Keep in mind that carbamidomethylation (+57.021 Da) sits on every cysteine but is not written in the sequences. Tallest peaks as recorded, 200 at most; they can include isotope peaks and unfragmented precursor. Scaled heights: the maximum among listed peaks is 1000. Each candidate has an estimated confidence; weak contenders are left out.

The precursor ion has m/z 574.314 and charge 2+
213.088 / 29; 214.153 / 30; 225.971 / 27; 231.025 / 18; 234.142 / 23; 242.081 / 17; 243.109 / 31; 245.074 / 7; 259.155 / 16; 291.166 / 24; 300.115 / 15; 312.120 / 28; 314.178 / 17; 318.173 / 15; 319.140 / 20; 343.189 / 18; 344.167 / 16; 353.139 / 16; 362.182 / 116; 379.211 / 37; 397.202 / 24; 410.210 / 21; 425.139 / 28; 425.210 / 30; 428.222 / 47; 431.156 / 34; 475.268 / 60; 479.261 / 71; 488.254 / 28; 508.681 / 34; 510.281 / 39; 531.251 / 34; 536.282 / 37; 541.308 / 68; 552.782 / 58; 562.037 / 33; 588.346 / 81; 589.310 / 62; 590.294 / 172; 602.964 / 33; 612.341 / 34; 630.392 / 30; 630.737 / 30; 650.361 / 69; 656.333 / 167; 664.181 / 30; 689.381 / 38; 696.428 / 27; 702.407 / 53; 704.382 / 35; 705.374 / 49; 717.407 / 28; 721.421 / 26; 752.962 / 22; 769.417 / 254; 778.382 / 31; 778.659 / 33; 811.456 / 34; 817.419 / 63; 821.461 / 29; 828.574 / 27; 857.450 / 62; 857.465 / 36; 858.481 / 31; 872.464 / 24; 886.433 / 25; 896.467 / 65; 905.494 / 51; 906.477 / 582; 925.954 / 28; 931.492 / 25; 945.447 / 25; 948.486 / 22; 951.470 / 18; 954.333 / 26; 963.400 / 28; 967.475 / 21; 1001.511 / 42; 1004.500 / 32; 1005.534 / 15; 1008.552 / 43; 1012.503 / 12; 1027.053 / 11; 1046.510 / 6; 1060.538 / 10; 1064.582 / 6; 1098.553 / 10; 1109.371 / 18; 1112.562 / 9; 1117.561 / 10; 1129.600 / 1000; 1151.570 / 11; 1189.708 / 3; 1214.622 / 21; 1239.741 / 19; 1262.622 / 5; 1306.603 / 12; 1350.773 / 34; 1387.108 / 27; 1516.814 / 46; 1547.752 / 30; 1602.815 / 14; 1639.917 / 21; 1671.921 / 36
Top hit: QLHIDIHGSK, 0.99
PTMs: none | Explained intensity: 37% | Bond coverage: 9 of 9 | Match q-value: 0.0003 | Species: Mus musculus | Observed mass: 1146.613 Da | Residues the ladder does not order: none
Assigned peaks:
a2	214.153
y2	234.142
y3	291.166
b3-NH3	362.182
b3	379.211
y4-H2O	410.210
y4	428.222
b4-NH3	475.268
internal LHID	479.261
y9++	510.281
y5	541.308
b5-H2O	589.310
b5-NH3	590.294
y6	656.333
y7	769.417
b7	857.465
b8-H2O	896.467
y8	906.477
b9	1001.511

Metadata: In terms of species, the sample is from Mus musculus. Experimental condition: treatment: proximity-dependent biotinylation of Lima1 interactors; extract: anti-biotin antibody enrichment of biotinylated peptides. The proteins were cleaved with trypsin. Data were collected on timsTOF Pro. The peak lists were processed by MaxQuant, which moves fragments of known charge to their 1+ m/z.